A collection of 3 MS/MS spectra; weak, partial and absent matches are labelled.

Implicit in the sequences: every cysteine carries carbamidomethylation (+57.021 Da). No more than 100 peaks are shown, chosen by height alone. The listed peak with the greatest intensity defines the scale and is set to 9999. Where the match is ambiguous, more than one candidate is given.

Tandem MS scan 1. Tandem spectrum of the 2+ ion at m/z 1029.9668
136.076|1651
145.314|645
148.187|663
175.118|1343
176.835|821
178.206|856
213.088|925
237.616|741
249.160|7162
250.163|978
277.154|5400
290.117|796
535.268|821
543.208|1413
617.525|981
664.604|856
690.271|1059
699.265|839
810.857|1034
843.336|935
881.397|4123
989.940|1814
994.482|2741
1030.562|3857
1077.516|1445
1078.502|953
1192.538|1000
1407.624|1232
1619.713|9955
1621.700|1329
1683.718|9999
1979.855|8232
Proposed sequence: YLVPDTNDM[Oxidation]IW[Dioxidation]QTQMR
Confidence: less likely
Fragment matches: 136.076 imm. Y; 175.118 y1; 213.088 int(PD); 249.160 a2; 250.163 a2 iso1; 277.154 b2; 535.268 y4; 543.208 int(PDTND); 881.397 y6; 994.482 y7; 1077.516 y8-CH4SO; 1192.538 y9-CH4SO; 1619.713 y13-CH4SO; 1683.718 y13

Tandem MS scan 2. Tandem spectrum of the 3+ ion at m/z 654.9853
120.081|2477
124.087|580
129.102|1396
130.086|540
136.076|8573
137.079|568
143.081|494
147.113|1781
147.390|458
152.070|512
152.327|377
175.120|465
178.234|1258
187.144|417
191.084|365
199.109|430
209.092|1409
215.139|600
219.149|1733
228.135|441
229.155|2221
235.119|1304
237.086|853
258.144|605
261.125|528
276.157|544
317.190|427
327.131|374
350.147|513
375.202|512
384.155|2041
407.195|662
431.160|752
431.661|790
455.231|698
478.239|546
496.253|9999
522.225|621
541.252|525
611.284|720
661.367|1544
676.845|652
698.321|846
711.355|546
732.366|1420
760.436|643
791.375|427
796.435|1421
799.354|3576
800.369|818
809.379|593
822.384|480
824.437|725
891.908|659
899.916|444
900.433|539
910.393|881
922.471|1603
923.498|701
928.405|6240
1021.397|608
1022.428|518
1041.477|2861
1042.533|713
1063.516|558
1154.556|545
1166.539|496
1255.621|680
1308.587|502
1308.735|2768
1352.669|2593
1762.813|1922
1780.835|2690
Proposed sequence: no confident match

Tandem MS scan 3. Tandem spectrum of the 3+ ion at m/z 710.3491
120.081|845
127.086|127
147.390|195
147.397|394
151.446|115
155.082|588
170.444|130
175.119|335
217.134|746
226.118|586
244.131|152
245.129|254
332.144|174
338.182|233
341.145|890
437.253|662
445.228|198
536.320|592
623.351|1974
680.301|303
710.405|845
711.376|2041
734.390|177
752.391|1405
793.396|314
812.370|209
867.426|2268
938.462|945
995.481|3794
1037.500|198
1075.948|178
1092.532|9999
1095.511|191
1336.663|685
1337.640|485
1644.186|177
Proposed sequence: VGSSW[Oxidation]FLPFPGADESVVYR
Confidence: more likely than not
Fragment matches: 120.081 imm. F; 127.086 int(PG-CO); 155.082 int(PG); 175.119 y1; 217.134 int(PF-CO); 226.118 b3-H2O; 244.131 b3; 245.129 int(PF); 338.182 y2; 341.145 int(PGAD); 437.253 y3; 536.320 y4; 623.351 y5; 680.301 b6; 734.390 y6-H2O; 752.391 y6; 793.396 b7; 867.426 y7; 938.462 y8; 995.481 y9; 1037.500 b9; 1092.532 y10; 1336.663 y12

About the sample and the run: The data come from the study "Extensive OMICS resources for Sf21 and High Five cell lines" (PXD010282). The study covers Spodoptera frugiperda and Trichoplusia ni. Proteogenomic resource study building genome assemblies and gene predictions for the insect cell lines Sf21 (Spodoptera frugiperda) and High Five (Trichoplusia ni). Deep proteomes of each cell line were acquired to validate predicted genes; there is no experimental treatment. Protease used: trypsin. Note that fragments of known charge are reported as if singly charged.